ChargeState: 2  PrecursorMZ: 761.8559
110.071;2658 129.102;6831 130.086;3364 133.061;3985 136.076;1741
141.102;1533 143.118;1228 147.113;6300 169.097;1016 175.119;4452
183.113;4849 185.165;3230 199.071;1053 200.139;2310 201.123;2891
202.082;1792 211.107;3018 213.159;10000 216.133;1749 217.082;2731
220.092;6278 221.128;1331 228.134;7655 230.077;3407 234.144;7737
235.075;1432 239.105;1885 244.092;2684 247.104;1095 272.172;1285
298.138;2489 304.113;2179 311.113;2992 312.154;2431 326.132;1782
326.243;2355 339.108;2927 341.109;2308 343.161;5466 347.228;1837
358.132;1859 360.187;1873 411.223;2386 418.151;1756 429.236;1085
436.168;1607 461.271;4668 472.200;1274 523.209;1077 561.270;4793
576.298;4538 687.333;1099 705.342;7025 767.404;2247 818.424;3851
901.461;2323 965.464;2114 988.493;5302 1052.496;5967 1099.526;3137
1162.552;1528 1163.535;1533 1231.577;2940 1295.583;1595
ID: INDQSM[+15.9949]IEDNLSK [99%]
Precursor error: -0.6 ppm; Cleavages seen: 11 of 12; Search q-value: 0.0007; Precursor neutral mass: 1521.697 Da
Fragment annotation:
110.071;2658 [?] 129.102;6831 [y1-H2O] 130.086;3364 [y1-NH3] 133.061;3985 [?] 136.076;1741 [?]
141.102;1533 [?] 143.118;1228 [?] 147.113;6300 [y1] 169.097;1016 [?] 175.119;4452 [?]
183.113;4849 [?] 185.165;3230 [?] 199.071;1053 [?] 200.139;2310 [a2] 201.123;2891 [?]
202.082;1792 [?] 211.107;3018 [b2-NH3] 213.159;10000 [?] 216.133;1749 [y2-H2O] 217.082;2731 [?]
220.092;6278 [?] 221.128;1331 [?] 228.134;7655 [b2] 230.077;3407 [?] 234.144;7737 [y2]
235.075;1432 [?] 239.105;1885 [?] 244.092;2684 [?] 247.104;1095 [?] 272.172;1285 [?]
298.138;2489 [?] 304.113;2179 [?] 311.113;2992 [?] 312.154;2431 [?] 326.132;1782 [b3-NH3]
326.243;2355 [?] 339.108;2927 [?] 341.109;2308 [?] 343.161;5466 [b3] 347.228;1837 [y3]
358.132;1859 [?] 360.187;1873 [?] 411.223;2386 [?] 418.151;1756 [?] 429.236;1085 [?]
436.168;1607 [?] 461.271;4668 [y4] 472.200;1274 [int(IEDN)] 523.209;1077 [?] 561.270;4793 [?]
576.298;4538 [y5] 687.333;1099 [y6-H2O] 705.342;7025 [y6] 767.404;2247 [?] 818.424;3851 [y7]
901.461;2323 [y8-CH4SO] 965.464;2114 [y8] 988.493;5302 [y9-CH4SO] 1052.496;5967 [y9] 1099.526;3137 [?]
1162.552;1528 [?] 1163.535;1533 [?] 1231.577;2940 [y11-CH4SO] 1295.583;1595 [y11]

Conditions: Organisms in this study: Spodoptera frugiperda and Trichoplusia ni. Experimental condition: strain: Sf21; material: cells; extract: tryptic peptides, high pH reversed-phase prefractionated; method: MaxQuant Andromeda peak list, HCD FTMS. Enzyme used for proteolysis: trypsin. Fragment m/z values are singly charged equivalents where a charge could be assigned, and as recorded otherwise.